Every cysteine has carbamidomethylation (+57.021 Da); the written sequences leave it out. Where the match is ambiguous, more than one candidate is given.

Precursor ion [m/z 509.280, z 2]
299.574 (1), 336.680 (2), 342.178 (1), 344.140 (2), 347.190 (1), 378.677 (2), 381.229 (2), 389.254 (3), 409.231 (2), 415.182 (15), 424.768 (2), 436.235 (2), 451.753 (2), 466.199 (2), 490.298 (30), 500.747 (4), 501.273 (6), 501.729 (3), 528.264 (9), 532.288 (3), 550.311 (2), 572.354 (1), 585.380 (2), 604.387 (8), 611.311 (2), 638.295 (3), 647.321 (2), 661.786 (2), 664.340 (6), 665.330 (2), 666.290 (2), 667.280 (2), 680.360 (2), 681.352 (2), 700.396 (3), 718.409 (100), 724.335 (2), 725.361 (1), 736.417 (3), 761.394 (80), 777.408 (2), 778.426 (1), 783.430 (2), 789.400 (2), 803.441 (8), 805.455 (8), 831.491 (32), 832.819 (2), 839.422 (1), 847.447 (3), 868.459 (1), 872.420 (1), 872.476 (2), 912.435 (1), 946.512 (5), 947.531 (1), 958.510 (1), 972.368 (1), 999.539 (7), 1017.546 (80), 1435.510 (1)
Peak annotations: 389.254 y2+, 490.298 y3+, 718.409 y5+, 831.491 y6+, 946.512 y7+, 415.182 b4+, 528.264 b5+, 585.380 y4-H2O+, 700.396 y5-H2O+, 611.311 b6-H2O+
Peptide: ADIDLTK[+86.0368]R - 85%
Mods: hydroxyisobutyrylation on K7
Elemental formula: C43H76N12O16
Calculated monoisotopic mass: 1016.5502 Da
Matched intensity: 41%
Backbone bonds with an ion: 6 of 7
Measured neutral mass: 1016.545 Da

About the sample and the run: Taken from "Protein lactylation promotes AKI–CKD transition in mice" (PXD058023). The sample analysed here came from Mus musculus. The enzyme used for digestion was trypsin. Acquired on timsTOF Pro. Fragments with a clear isotope pattern were recalculated as singly charged ions.